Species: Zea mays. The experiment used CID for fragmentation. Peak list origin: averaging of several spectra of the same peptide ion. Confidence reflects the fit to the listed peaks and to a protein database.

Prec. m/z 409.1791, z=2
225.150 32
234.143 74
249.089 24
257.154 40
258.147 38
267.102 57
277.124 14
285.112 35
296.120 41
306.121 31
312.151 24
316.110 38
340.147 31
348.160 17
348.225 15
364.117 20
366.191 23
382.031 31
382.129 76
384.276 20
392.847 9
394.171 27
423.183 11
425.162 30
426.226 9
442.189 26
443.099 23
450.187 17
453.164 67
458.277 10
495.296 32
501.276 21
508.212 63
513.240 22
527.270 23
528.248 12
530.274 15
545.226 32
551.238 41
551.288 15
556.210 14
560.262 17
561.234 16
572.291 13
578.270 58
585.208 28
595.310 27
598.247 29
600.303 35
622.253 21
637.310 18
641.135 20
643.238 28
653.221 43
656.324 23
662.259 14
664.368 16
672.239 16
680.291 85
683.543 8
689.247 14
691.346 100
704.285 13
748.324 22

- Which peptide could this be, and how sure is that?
  HEDAMSK
How sure: high, 99%

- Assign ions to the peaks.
  234.14 -> y(2)+, 551.24 -> y(5)+, 680.29 -> y(6)+, 267.10 -> b(2)+, 382.13 -> b(3)+, 453.16 -> b(4)+, 348.16 -> y(3)-NH3+, 662.26 -> y(6)-H2O+, 249.09 -> b(2)-H2O+, 364.12 -> b(3)-H2O+, 653.22 -> b(6)-H2O+, 316.11 -> internal EDA

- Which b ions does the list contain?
  b2, b3 and b4.